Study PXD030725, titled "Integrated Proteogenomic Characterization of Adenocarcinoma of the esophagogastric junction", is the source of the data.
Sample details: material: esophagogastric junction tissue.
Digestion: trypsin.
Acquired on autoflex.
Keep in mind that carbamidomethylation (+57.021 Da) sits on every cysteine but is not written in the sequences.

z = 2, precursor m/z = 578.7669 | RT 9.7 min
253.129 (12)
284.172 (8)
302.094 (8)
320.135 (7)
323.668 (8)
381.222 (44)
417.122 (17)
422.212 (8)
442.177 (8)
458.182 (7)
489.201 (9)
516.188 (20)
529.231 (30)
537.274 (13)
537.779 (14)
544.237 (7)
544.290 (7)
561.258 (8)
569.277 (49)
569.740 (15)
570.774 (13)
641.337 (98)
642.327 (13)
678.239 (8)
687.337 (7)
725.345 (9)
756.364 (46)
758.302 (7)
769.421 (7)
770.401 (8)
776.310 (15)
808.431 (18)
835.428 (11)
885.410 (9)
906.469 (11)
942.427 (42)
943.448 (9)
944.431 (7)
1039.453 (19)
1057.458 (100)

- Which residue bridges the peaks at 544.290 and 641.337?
  With a residue mass of 97.053, proline (P) matches the gap of 97.047.

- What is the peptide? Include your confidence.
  {"VN[Deamidated]GEDPYPHK": "near certain"}

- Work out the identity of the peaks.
  y(9) = 1057.46; y(5) = 641.34; y(6) = 756.36; y(3) = 381.22; y(8) = 942.43; y(9)++ = 529.23; b(5) = 516.19; y(9)-H2O = 1039.45; internal N[Deamidated]GED = 417.12; b(7) = 776.31; y(7) = 885.41; y(2) = 284.17; y(4) = 544.29; b(7)-H2O = 758.30

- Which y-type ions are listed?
  y2, y3, y4, y5, y6, y7, y8 and y9.

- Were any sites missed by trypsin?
  Zero.

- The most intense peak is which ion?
  What appears at m/z 1057.458 is y(9), namely the last 9 residues (NGEDPYPHK), charge 1+.

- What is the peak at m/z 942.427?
  The ion y(8) accounts for m/z 942.427: the last 8 residues (GEDPYPHK), charge 1+.